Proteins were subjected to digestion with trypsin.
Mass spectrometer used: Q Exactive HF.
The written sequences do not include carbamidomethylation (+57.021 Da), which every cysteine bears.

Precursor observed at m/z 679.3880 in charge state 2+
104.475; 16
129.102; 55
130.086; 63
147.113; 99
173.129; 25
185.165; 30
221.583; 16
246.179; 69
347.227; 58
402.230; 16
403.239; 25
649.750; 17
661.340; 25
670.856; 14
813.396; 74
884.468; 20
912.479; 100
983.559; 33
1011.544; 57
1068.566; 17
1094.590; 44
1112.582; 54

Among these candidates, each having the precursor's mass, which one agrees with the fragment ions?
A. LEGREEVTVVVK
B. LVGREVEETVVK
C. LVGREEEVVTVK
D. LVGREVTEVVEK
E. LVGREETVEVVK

(C)

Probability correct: 0.99
Annotation: y(1)-H2O (129.102), y(1)-NH3 (130.086), y(1) (147.113), a(2) (185.165), y(2) (246.179), y(3) (347.227), y(7)^2+ (402.230), b(7) (813.396), b(8) (912.479), b(9) (1011.544), b(10)-H2O (1094.590), b(10) (1112.582)